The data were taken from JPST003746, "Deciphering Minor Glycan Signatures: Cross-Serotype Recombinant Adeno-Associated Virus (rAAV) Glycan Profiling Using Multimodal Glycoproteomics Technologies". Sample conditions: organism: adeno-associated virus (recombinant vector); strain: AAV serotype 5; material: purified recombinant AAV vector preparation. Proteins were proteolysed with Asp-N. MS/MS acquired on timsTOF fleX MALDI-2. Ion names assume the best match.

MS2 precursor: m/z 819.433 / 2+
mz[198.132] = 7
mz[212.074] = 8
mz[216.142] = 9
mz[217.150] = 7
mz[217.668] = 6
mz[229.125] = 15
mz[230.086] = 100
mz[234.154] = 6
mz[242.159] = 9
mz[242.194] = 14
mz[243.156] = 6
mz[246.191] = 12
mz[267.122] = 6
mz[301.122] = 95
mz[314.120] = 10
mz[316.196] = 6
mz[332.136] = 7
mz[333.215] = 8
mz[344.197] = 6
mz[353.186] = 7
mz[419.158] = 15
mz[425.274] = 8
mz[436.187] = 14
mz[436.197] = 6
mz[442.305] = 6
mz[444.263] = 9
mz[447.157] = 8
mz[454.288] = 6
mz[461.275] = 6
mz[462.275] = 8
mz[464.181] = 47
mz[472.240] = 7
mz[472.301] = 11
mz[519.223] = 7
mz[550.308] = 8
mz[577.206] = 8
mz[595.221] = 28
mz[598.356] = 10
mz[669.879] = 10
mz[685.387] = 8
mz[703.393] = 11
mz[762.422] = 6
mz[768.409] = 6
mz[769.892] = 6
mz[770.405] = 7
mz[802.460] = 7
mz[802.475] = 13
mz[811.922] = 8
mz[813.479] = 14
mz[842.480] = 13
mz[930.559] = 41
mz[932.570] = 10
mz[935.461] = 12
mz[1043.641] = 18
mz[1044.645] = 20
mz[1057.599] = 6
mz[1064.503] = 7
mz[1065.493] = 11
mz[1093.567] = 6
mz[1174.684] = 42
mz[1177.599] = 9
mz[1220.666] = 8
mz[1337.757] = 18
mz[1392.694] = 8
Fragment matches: b4 (464.181); y10 (1174.684); y8 (930.559); b5 (595.221); y9+i (1044.645); y11 (1337.757); y9 (1043.641); b8 (935.461); y6 (703.393); b10 (1177.599); b4-17 (447.157); b5-18 (577.206); b12 (1392.694); y3 (333.215); y6-18 (685.387); b9 (1064.503); y7 (802.460); y4 (461.275)
Top candidate: DNAYMIKVELQSKV
Chance of being right: 0.99
PTMs: none
Monoisotopic mass: 1636.8494 Da
Neutral mass: 1636.851 Da
Residues whose order the peaks leave open: D1-A3, K13-V14